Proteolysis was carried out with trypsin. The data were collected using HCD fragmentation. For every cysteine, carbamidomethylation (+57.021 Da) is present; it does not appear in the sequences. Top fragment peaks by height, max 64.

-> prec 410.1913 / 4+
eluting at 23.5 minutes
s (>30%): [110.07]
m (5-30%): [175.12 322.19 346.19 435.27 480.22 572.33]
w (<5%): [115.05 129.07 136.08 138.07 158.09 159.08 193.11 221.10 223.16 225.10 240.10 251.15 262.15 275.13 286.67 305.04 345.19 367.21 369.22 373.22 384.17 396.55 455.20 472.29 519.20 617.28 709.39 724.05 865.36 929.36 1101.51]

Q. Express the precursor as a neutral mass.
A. That works out to 1636.736 Da: (m/z − 1.00728) × 4.

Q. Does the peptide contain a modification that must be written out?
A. Yes, modified as follows: oxidation on M2.

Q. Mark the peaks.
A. 110.07 (Imm-H), 136.08 (Imm-Y), 158.09 (y1-NH3), 175.12 (y1), 221.10 (b2-CH4SO), 223.16 (int. HL-CO), 225.10 (int. HS), 251.15 (int. HL), 275.13 (int. HH), 286.67 (y4^2), 322.19 (y2), 384.17 (b3-CH4SO), 435.27 (y3), 455.20 (b4-CH4SO), 519.20 (b4), 572.33 (y4), 709.39 (y5), 865.36 (b8-CH4SO), 929.36 (b8)

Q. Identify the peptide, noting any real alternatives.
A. HM[+15.9949]YAHSGEHHLFR
Reliability: near certain, 99%

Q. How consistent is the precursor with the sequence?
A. The expected m/z is 410.1902, making the error +2.7 ppm.

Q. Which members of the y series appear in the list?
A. y1, y2, y3, y4 and y5.

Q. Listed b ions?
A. b4 and b8.

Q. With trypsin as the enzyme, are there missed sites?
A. Missed cleavages: none.